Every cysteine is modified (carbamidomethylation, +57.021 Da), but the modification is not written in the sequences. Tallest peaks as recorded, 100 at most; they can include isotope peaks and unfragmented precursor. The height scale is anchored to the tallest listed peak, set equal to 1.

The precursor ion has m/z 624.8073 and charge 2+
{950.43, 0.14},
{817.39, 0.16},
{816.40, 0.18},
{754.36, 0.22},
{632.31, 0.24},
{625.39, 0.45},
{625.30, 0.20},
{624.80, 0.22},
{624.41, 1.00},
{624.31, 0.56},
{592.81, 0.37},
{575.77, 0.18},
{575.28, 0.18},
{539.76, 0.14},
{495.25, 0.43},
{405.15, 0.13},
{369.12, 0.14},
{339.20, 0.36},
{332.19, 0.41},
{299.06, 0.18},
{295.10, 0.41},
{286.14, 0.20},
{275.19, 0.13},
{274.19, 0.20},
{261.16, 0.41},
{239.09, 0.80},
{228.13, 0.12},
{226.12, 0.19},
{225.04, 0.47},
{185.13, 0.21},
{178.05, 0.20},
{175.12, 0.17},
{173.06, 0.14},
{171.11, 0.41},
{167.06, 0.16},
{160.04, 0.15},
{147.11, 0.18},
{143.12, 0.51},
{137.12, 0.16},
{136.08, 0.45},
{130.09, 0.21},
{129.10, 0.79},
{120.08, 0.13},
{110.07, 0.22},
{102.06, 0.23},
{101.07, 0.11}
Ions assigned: 147.11 is y1, 261.16 is y2, 332.19 is y3, 495.25 is y4, 632.31 is y5, 539.76 is y9 2+, 575.28 is y10 2+, 171.11 is b2, 286.14 is b3, 754.36 is b7, 129.10 is y1-H2O, 130.09 is y1-NH3, 143.12 is a2, 592.81 is parent-CH4SO 2+, 624.80 is parent 2+, 185.13 is int AL, 405.15 is int ADM[Oxidation]A, 110.07 is immonium H, 136.08 is immonium Y, 575.77 is y10 2+ iso1
Peptide: VADM[Oxidation]ALHYANK (confidence 99%)
Modifications: oxidation on M4; Molecular formula: C54H85N15O17S; Calculated mass: 1247.5969 Da; Matched intensity: 46%; Source protein: T-complex protein 1 subunit theta (CCT8, P50990); Precursor neutral mass: 1247.600 Da

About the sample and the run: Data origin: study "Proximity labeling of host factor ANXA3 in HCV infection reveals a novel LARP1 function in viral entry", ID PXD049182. Sample conditions: organism: Homo sapiens; hepatitis C virus; strain: Huh7.5; material: cell lysate streptavidin pull-down; extract: biotinylated proteins, streptavidin enrichment, in-gel trypsin digest. The digestion used trypsin. Instrument: Q Exactive, HCD.